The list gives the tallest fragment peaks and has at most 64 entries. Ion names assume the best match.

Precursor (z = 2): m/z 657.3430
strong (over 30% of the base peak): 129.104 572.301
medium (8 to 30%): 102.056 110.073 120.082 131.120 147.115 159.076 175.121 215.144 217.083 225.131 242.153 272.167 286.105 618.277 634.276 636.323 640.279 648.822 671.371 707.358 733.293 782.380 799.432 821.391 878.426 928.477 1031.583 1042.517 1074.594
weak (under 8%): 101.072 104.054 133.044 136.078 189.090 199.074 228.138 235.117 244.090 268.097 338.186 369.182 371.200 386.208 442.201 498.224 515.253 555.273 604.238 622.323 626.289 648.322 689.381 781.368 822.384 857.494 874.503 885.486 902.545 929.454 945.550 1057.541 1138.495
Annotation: 175.121 is y_1; 338.186 is y_2; 572.301 is y_4; 671.371 is y_5; 799.432 is y_6; 928.477 is y_7; 1042.517 is y_8; 159.076 is b_2; 272.167 is b_3; 386.208 is b_4; 515.253 is b_5; 555.273 is y_4-NH3; 369.182 is b_4-NH3; 498.224 is b_5-NH3; 626.289 is b_6-NH3; 228.138 is internal-LN; 101.072 is Imm-Q; 102.056 is Imm-E; 110.073 is Imm-H; 136.078 is Imm-Y
First choice: TGLNEQVPHYR (0.99)
Chemical formula: C57H88N18O18; Theoretical neutral mass: 1312.6524 Da; Precursor mass error: +14.5 ppm; Share of listed intensity explained: 42%; Bond coverage: 8 of 10; Source protein: Casein kinase II subunit beta (CSNK2B, P67870); Residues: 37-47; Neutral mass: 1312.671 Da; Order not shown by the fragments: T1-G2, P8-H9

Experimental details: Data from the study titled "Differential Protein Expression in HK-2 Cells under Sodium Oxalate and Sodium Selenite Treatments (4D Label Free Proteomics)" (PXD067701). Species: Homo sapiens. The sample: strain: HK-2; material: cells. The protease here was trypsin. MS2 spectra: HCD, acquired on Q Exactive.